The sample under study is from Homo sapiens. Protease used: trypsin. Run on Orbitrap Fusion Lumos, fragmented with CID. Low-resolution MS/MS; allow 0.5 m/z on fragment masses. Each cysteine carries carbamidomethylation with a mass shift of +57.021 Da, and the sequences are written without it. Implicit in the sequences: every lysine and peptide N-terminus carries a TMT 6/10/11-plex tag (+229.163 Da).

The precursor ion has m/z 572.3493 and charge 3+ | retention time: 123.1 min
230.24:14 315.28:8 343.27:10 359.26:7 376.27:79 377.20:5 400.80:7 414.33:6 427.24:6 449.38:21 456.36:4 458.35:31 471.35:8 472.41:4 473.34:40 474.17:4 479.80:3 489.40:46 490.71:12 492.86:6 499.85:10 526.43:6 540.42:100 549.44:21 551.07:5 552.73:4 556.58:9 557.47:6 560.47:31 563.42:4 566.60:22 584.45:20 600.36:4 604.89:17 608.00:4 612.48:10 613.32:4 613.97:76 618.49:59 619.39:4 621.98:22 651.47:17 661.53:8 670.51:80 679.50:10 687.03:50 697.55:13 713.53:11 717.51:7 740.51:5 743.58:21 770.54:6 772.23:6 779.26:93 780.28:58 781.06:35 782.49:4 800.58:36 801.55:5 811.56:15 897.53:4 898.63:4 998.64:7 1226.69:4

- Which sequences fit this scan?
  LIQESPTVELK
Confidence: 0.99

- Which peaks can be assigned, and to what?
  - 376.27: y_1
- 489.40: y_2
- 618.49: y_3
- 717.51: y_4
- 458.35: y_6(2+)
- 687.03: y_10(2+)
- 343.27: b_1
- 456.36: b_2
- 584.45: b_3
- 713.53: b_4
- 800.58: b_5
- 897.53: b_6
- 998.64: b_7
- 499.85: b_7(2+)
- 549.44: b_8(2+)
- 1226.69: b_9
- 613.97: b_9(2+)
- 670.51: b_10(2+)
- 471.35: y_2-H2O
- 600.36: y_3-H2O
- 898.63: y_6-NH3
- 492.86: y_7-H2O(2+)
- 782.49: b_5-H2O
- 540.42: b_8-H2O(2+)
- 604.89: b_9-H2O(2+)
- 661.53: b_10-H2O(2+)
- 315.28: a_1
- 449.38: b_6(2+) or y_6-H2O(2+)
- 377.20: y_1+i
- 619.39: y_3+i

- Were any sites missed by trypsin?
  Zero.

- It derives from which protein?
  Centrosomal protein of 57 kDa (CEP57, Q86XR8), residues 384 to 394.